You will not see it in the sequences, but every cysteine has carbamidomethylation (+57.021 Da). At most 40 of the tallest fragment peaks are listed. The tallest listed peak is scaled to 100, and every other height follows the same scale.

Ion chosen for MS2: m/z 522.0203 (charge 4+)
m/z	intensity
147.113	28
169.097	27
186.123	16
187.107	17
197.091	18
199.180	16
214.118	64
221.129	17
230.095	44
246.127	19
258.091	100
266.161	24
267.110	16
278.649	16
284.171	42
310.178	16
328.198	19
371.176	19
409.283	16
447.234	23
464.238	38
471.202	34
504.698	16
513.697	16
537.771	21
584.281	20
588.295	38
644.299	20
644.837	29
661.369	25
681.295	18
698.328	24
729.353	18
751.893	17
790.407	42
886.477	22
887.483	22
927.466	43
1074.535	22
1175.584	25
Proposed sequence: VNPCIGGVITFHETLYHK [very strong]
Elemental formula: C95H145N25O26S
Precursor neutral mass: 2084.052 Da
Residues the ladder does not order: V1-N2, P3-C4, T14-L15
Fragment assignments:
258.091: internal PC
214.118: b(2)
230.095: internal PC-CO
927.466: y(7)
790.407: y(6)
284.171: y(2)
588.295: y(9)++
464.238: y(7)++
471.202: b(4)
644.837: y(10)++
147.113: y(1)
661.369: y(5)
1175.584: y(9)
698.328: b(7)
266.161: y(2)-H2O
447.234: y(3)
1074.535: y(8)
537.771: y(8)++
584.281: b(5)
371.176: internal PCI
197.091: b(2)-NH3
681.295: b(7)-NH3
221.129: y(5)+++
186.123: a(2)
267.110: internal HE

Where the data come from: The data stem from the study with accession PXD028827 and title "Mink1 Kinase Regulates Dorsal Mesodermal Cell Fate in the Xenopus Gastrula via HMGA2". Source organism: Xenopus tropicalis. Experimental condition: material: whole embryo lysate, soluble fraction; genotype: mink1 crispant; treatment: Cas9 with mink1 sgRNA injection; time: stage 12. Recorded on LTQ Orbitrap Elite.